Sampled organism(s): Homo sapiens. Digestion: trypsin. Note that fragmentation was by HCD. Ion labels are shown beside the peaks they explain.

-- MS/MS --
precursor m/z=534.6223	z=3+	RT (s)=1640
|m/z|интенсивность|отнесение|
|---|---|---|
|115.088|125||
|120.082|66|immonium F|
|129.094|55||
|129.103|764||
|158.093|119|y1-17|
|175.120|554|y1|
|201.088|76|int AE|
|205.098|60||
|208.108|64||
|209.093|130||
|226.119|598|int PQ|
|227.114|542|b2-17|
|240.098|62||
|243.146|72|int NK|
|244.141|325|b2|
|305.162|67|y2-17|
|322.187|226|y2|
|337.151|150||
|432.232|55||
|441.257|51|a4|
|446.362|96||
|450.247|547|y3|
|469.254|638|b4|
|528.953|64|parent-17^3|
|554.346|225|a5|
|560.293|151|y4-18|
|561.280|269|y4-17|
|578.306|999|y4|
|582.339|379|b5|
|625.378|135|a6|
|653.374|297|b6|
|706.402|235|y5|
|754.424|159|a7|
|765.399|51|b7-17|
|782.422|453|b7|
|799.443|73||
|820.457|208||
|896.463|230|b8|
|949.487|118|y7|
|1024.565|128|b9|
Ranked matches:
1. SRPQLAENKQQFR (near certain)
Modifications: none
Calculated mass: 1600.8434 Da
Error: +1.0 ppm
Share of listed intensity explained: 81%
Organism: Homo sapiens
Neutral mass: 1600.845 Da